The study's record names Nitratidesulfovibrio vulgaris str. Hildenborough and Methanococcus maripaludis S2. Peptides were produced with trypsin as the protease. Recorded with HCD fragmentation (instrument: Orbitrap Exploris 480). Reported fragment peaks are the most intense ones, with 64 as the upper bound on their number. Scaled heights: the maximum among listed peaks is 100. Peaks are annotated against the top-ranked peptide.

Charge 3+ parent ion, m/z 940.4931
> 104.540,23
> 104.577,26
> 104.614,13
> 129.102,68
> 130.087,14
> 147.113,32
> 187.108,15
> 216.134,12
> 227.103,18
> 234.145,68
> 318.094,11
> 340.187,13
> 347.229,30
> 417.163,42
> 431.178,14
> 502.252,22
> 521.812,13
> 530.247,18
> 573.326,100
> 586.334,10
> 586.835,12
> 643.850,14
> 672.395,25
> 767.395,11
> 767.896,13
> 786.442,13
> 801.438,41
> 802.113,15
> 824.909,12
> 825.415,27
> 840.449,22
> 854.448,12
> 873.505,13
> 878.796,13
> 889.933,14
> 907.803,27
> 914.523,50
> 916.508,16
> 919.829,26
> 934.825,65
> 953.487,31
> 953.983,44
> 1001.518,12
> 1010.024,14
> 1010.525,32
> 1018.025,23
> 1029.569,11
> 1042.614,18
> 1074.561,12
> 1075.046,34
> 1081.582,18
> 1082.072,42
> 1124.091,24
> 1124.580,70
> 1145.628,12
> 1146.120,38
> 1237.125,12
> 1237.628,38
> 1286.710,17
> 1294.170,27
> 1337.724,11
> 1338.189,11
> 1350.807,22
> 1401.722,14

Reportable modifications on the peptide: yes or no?
Nope.

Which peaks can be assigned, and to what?
- 129.102: y1-H2O
- 130.087: y1-NH3
- 147.113: y1
- 187.108: b2
- 216.134: y2-H2O
- 227.103: int(PE)
- 234.145: y2
- 318.094: int(SDD)
- 340.187: int(PEI)
- 347.229: y3
- 417.163: b4
- 431.178: int(SDDI)
- 502.252: a5
- 521.812: y9 2+
- 530.247: b5
- 573.326: y5
- 586.334: y10 2+
- 586.835: y10 2+ iso1
- 643.850: y11 2+
- 672.395: y6
- 767.395: b13 2+
- 767.896: b13 2+ iso1
- 786.442: b7
- 801.438: y7
- 824.909: b14 2+
- 914.523: y8
- 934.825: p-NH3 3+
- 953.487: b16 2+
- 953.983: b16 2+ iso1
- 1010.024: b17 2+
- 1010.525: b17 2+ iso1
- 1042.614: y9
- 1237.125: b21 2+
- 1401.722: y12

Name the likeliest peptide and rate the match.
VSDDIKKELNYLDDEKIEVPEISK - confident, 99%

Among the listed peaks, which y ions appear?
y1, y2, y3, y5, y6, y7, y8, y9, y10, y11 and y12.

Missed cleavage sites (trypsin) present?
The enzyme failed to cut after K6, K7 and K16, giving a count of 3.

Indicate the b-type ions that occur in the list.
b2, b4, b5, b7, b13, b14, b16, b17 and b21.

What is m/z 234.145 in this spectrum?
The ion y2 gives the peak at m/z 234.145; it corresponds to the last 2 residues (SK), charge 1+.